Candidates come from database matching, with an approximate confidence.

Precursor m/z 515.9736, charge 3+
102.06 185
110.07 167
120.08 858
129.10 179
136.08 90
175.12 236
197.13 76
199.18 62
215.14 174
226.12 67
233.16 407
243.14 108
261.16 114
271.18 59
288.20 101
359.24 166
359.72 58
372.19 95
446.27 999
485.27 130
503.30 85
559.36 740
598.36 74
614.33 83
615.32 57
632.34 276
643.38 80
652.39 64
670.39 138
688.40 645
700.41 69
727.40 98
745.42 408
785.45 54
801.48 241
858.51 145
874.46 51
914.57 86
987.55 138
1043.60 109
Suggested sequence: FLNKEILELSALR, probability 99%
Modifications: none
Error: +4.1 ppm
Bond coverage: 10 of 12
Protein match: TBC1 domain family member 2B (TBC1D2B, Q9UPU7)
Protein positions: 502-514
Organism: Homo sapiens
Residues the ladder does not order: F1-L2, N3-K4
Fragment annotation: y1 +R at 175.12, y2 +L at 288.20, y3 +A at 359.24, y4 +S at 446.27, y5 +L at 559.36, y6 +E at 688.40, y7 +L at 801.48, y8 +I at 914.57, y9 +E at 1043.60, y11 2+ +NK at 643.38, b2 +FL at 261.16, b4 +NK at 503.30, b5 +E at 632.34, b6 +I at 745.42, b7 +L at 858.51, b8 +E at 987.55, y2-NH3 at 271.18, y6-H2O at 670.39, b5-H2O at 614.33, b8-H2O 2+ at 485.27, a2 at 233.16, internal-EI-CO at 215.14, internal-EI at 243.14, internal-NKE at 372.19, imm. E at 102.06, imm. F at 120.08

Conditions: The material is from Homo sapiens. Sample conditions: extract: whole proteome; method: triplex SILAC (light/medium/heavy), basic reversed-phase fractionation, Q Exactive; silac mix: light DMSO, medium lenalidomide 1 uM, heavy lenalidomide 10 uM; fraction: 04. Enzyme used for proteolysis: trypsin. Peptide fragmentation: HCD.